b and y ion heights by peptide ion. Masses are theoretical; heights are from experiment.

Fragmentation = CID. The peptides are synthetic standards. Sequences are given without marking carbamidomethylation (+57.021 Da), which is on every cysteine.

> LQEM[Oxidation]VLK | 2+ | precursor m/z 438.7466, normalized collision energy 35
moz: 147.113; i: 50; id: y1
moz: 242.150; i: 340; id: b2
moz: 260.197; i: 50; id: y2
moz: 359.265; i: 20; id: y3
moz: 371.193; i: 40; id: b3
moz: 382.205; i: 90; id: y6^2
moz: 506.301; i: 70; id: y4
moz: 518.228; i: 20; id: b4
moz: 617.296; i: 60; id: b5
moz: 635.343; i: 1000; id: y5
moz: 730.380; i: 90; id: b6
moz: 763.402; i: 110; id: y6

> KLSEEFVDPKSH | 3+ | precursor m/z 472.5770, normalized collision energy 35
moz: 156.077; i: 70; id: y1
moz: 234.632; i: 1000; id: y4^2
moz: 242.186; i: 20; id: b2
moz: 243.109; i: 130; id: y2
moz: 292.145; i: 50; id: y5^2
moz: 341.680; i: 50; id: y6^2
moz: 367.690; i: 10; id: b6^2
moz: 371.204; i: 70; id: y3
moz: 415.214; i: 100; id: y7^2
moz: 458.261; i: 30; id: b4
moz: 468.257; i: 50; id: y4
moz: 479.735; i: 20; id: y8^2
moz: 544.256; i: 20; id: y9^2
moz: 583.283; i: 260; id: y5
moz: 587.304; i: 320; id: b5
moz: 630.827; i: 20; id: b11^2
moz: 644.314; i: 310; id: y11^2
moz: 682.352; i: 70; id: y6
moz: 734.372; i: 250; id: b6
moz: 829.420; i: 30; id: y7
moz: 833.440; i: 50; id: b7
moz: 948.467; i: 320; id: b8

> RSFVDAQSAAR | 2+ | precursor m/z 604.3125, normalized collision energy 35
moz: 175.119; i: 180; id: y1
moz: 244.140; i: 82; id: b2
moz: 246.156; i: 82; id: y2
moz: 317.193; i: 82; id: y3
moz: 338.674; i: 82; id: b6^2
moz: 391.209; i: 115; id: b3
moz: 402.704; i: 33; id: b7^2
moz: 404.225; i: 164; id: y4
moz: 446.220; i: 115; id: b8^2
moz: 481.738; i: 115; id: b9^2
moz: 482.746; i: 98; id: y9^2
moz: 490.277; i: 885; id: b4
moz: 517.257; i: 361; id: b10^2
moz: 526.262; i: 66; id: y10^2
moz: 532.284; i: 672; id: y5
moz: 676.341; i: 344; id: b6
moz: 718.348; i: 492; id: y7
moz: 804.400; i: 475; id: b7
moz: 817.416; i: 213; id: y8
moz: 891.432; i: 197; id: b8
moz: 962.469; i: 328; id: b9
moz: 964.485; i: 426; id: y9
moz: 1033.506; i: 803; id: b10
moz: 1051.517; i: 1000; id: y10

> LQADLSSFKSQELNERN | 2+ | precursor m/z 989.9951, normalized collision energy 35
moz: 289.162; i: 30; id: y2
moz: 313.187; i: 30; id: b3
moz: 418.204; i: 90; id: y3
moz: 428.214; i: 130; id: b4
moz: 495.236; i: 10; id: y8^2
moz: 495.766; i: 30; id: b9^2
moz: 532.247; i: 210; id: y4
moz: 539.282; i: 10; id: b10^2
moz: 541.298; i: 70; id: b5
moz: 559.283; i: 30; id: y9^2
moz: 603.312; i: 40; id: b11^2
moz: 628.330; i: 180; id: b6
moz: 632.818; i: 10; id: y10^2
moz: 645.331; i: 390; id: y5
moz: 667.833; i: 40; id: b12^2
moz: 676.334; i: 50; id: y11^2
moz: 715.362; i: 60; id: b7
moz: 719.850; i: 120; id: y12^2
moz: 774.374; i: 320; id: y6
moz: 776.392; i: 1000; id: y13^2
moz: 781.396; i: 20; id: b14^2
moz: 833.905; i: 280; id: y14^2
moz: 845.918; i: 80; id: b15^2
moz: 862.430; i: 180; id: b8
moz: 869.424; i: 640; id: y15^2
moz: 902.433; i: 290; id: y7
moz: 923.968; i: 890; id: b16^2
moz: 933.453; i: 730; id: y16^2
moz: 990.525; i: 10; id: b9
moz: 1077.557; i: 120; id: b10
moz: 1117.560; i: 590; id: y9
moz: 1205.616; i: 140; id: b11
moz: 1264.628; i: 340; id: y10
moz: 1334.659; i: 350; id: b12
moz: 1351.660; i: 470; id: y11
moz: 1438.692; i: 490; id: y12
moz: 1447.743; i: 110; id: b13
moz: 1551.776; i: 150; id: y13
moz: 1561.786; i: 50; id: b14
moz: 1666.803; i: 60; id: y14
moz: 1690.828; i: 70; id: b15
moz: 1737.840; i: 90; id: y15

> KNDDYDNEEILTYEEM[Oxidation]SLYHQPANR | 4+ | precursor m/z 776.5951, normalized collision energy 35
moz: 361.688; i: 20; id: y6^2
moz: 443.220; i: 40; id: y7^2
moz: 457.252; i: 40; id: y4
moz: 473.199; i: 30; id: b4
moz: 497.691; i: 30; id: b8^2
moz: 499.762; i: 50; id: y8^2
moz: 543.278; i: 50; id: y9^2
moz: 551.916; i: 50; id: y13^3
moz: 562.212; i: 90; id: b9^2
moz: 585.310; i: 90; id: y5
moz: 616.796; i: 50; id: y10^2
moz: 618.754; i: 220; id: b10^2
moz: 623.293; i: 180; id: y15^3
moz: 636.262; i: 30; id: b5
moz: 660.988; i: 120; id: y16^3
moz: 675.296; i: 210; id: b11^2
moz: 681.317; i: 200; id: y11^2
moz: 704.002; i: 40; id: y17^3
moz: 722.369; i: 50; id: y6
moz: 725.820; i: 270; id: b12^2
moz: 745.838; i: 330; id: y12^2
moz: 747.016; i: 90; id: y18^3
moz: 751.289; i: 70; id: b6
moz: 785.030; i: 20; id: y19^3
moz: 807.352; i: 70; id: b13^2
moz: 823.373; i: 30; id: y20^3
moz: 827.370; i: 700; id: y13^2
moz: 840.357; i: 30; id: b20^3
moz: 865.332; i: 40; id: b7
moz: 871.873; i: 80; id: b14^2
moz: 877.894; i: 1000; id: y14^2
moz: 883.043; i: 40; id: b21^3
moz: 885.433; i: 20; id: y7
moz: 915.394; i: 20; id: b22^3
moz: 934.436; i: 560; id: y15^2
moz: 936.395; i: 70; id: b15^2
moz: 939.073; i: 20; id: b23^3
moz: 954.412; i: 10; id: y23^3
moz: 977.087; i: 20; id: b24^3
moz: 990.978; i: 200; id: y16^2
moz: 992.426; i: 80; id: y24^3
moz: 994.375; i: 70; id: b8
moz: 998.517; i: 20; id: y8
moz: 1009.912; i: 30; id: b16^2
moz: 1053.428; i: 30; id: b17^2
moz: 1055.499; i: 90; id: y17^2
moz: 1109.970; i: 50; id: b18^2
moz: 1120.020; i: 10; id: y18^2
moz: 1123.417; i: 120; id: b9
moz: 1191.502; i: 20; id: b19^2
moz: 1236.501; i: 100; id: b10
moz: 1349.586; i: 20; id: b11

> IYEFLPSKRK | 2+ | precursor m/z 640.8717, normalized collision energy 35
moz: 277.155; i: 150; id: b2
moz: 303.214; i: 20; id: y2
moz: 308.200; i: 30; id: y5^2
moz: 364.742; i: 20; id: y6^2
moz: 406.197; i: 140; id: b3
moz: 438.277; i: 100; id: y7^2
moz: 502.798; i: 240; id: y8^2
moz: 518.341; i: 40; id: y4
moz: 553.266; i: 210; id: b4
moz: 567.819; i: 60; id: b9^2
moz: 584.330; i: 250; id: y9^2
moz: 615.394; i: 1000; id: y5
moz: 666.350; i: 70; id: b5
moz: 728.478; i: 200; id: y6
moz: 875.546; i: 240; id: y7
moz: 1004.589; i: 190; id: y8
moz: 1134.631; i: 20; id: b9
moz: 1167.652; i: 10; id: y9

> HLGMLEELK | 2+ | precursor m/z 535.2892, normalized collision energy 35
moz: 251.150; i: 380; id: b2
moz: 260.197; i: 140; id: y2
moz: 308.172; i: 10; id: b3
moz: 389.239; i: 100; id: y3
moz: 439.212; i: 30; id: b4
moz: 518.282; i: 40; id: y4
moz: 552.296; i: 30; id: b5
moz: 631.366; i: 50; id: y5
moz: 681.339; i: 80; id: b6
moz: 762.407; i: 40; id: y6
moz: 810.381; i: 320; id: b7
moz: 819.428; i: 1000; id: y7
moz: 923.466; i: 120; id: b8
moz: 932.512; i: 240; id: y8

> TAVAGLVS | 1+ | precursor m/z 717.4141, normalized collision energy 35
moz: 343.198; i: 20; id: b4
moz: 400.219; i: 20; id: b5
moz: 446.261; i: 40; id: y5
moz: 513.303; i: 490; id: b6
moz: 545.329; i: 40; id: y6
moz: 612.372; i: 1000; id: b7

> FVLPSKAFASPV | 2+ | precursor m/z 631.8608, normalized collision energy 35
moz: 215.139; i: 230; id: y2
moz: 247.144; i: 250; id: b2
moz: 302.171; i: 90; id: y3
moz: 360.228; i: 220; id: b3
moz: 373.208; i: 20; id: y4
moz: 452.250; i: 90; id: y9^2
moz: 508.792; i: 420; id: y10^2
moz: 520.277; i: 30; id: y5
moz: 524.795; i: 30; id: b10^2
moz: 544.313; i: 20; id: b5
moz: 558.327; i: 30; id: y11^2
moz: 573.321; i: 60; id: b11^2
moz: 591.314; i: 30; id: y6
moz: 672.408; i: 20; id: b6
moz: 719.409; i: 10; id: y7
moz: 743.445; i: 40; id: b7
moz: 806.441; i: 30; id: y8
moz: 890.513; i: 90; id: b8
moz: 903.493; i: 1000; id: y9
moz: 961.551; i: 190; id: b9
moz: 1016.578; i: 240; id: y10
moz: 1048.583; i: 520; id: b10